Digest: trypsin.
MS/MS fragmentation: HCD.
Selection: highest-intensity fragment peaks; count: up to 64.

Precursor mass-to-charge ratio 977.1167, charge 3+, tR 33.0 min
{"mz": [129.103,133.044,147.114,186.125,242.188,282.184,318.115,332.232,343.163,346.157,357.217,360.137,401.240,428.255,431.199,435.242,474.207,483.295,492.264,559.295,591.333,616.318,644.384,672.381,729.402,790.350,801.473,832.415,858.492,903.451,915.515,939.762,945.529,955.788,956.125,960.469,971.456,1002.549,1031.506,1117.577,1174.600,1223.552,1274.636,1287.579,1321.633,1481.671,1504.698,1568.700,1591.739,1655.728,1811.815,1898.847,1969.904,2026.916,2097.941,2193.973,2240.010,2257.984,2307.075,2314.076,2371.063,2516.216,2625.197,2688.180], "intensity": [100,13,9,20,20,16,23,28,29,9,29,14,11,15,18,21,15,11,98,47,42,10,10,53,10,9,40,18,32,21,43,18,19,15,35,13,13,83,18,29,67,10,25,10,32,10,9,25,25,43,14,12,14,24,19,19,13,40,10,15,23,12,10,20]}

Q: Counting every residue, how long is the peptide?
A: Number of residues: 28.

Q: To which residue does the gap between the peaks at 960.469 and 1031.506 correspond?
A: A residue mass of 71.037, that of alanine (A), matches the observed gap of 71.037.

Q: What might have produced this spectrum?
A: IKDAMIC(cam)AGASGVSSC(cam)M(ox)GDSGGPLVC(cam)K(cam)K - high, 90%

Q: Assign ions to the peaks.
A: 129.103 -> y1-H2O; 133.044 -> C(cam) immonium; 147.114 -> y1; 242.188 -> b2; 318.115 -> DAM internal; 332.232 -> y2; 346.157 -> C(cam)K(cam) internal; 357.217 -> b3; 360.137 -> C(cam)AGA internal; 401.240 -> y6²⁺; 428.255 -> b4; 431.199 -> DAMI internal; 492.264 -> y3; 559.295 -> b5; 591.333 -> y4; 644.384 -> a6; 672.381 -> b6; 801.473 -> y6; 832.415 -> b7; 858.492 -> y7; 903.451 -> b8; 915.515 -> y8; 955.788 -> precursor-CH4SO³⁺; 956.125 -> precursor-CH4SO³⁺ isotope; 960.469 -> b9; 971.456 -> precursor-NH3³⁺; 1002.549 -> y9; 1031.506 -> b10; 1117.577 -> y10; 1174.600 -> y11; 1274.636 -> b13; 1321.633 -> y12; 1481.671 -> y13; 1504.698 -> y14-CH4SO; 1568.700 -> y14; 1591.739 -> y15-CH4SO; 1655.728 -> y15; 1811.815 -> y17; 1898.847 -> y18; 1969.904 -> y19; 2026.916 -> y20; 2097.941 -> y21; 2257.984 -> y22; 2307.075 -> y23-CH4SO; 2371.063 -> y23; 2688.180 -> y26

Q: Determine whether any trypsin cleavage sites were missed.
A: 1: after K2.

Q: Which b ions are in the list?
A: b2, b3, b4, b5, b6, b7, b8, b9, b10 and b13.